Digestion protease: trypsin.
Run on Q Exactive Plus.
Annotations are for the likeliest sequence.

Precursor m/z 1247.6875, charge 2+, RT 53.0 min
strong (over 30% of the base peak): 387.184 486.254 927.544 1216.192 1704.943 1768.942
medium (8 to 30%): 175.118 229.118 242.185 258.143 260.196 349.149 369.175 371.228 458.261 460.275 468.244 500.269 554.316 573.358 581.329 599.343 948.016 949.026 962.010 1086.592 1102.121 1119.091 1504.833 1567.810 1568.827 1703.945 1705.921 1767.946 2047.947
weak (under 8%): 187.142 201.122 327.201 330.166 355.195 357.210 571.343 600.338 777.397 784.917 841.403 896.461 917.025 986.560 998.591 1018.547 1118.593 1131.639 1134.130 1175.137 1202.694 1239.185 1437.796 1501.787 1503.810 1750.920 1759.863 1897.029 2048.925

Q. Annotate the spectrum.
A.
  486.254 b5
  927.544 y9
  387.184 b4
  460.275 y4
  573.358 y5
  458.261 a5
  371.228 y3-18
  1703.945 y17-64
  599.343 b6
  258.143 TGV internal
  369.175 b4-18
  1767.946 y17
  242.185 y2-18
  229.118 b2
  260.196 y2
  1567.810 b15
  581.329 b6-18
  468.244 b5-18
  1750.920 y17-17
  571.343 a6
  201.122 a2
  355.195 PSGI internal
  896.461 b18-17^2
  1202.694 b12
  1239.185 precursor-17^2
  1131.639 b11
  998.591 y10
  330.166 b3

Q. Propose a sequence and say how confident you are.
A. VETGVIKPGIHAM[Oxidation]FAPSGIIAEIK, 0.99

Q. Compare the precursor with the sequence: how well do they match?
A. Calc. m/z 1247.6905, error -2.4 ppm.

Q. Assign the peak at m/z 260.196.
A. Ion y2 is the peak at m/z 260.196: the last 2 residues (IK), charge 1+.

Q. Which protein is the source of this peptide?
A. Elongation factor 1 alpha (Q5EUA2), residues 237 to 260.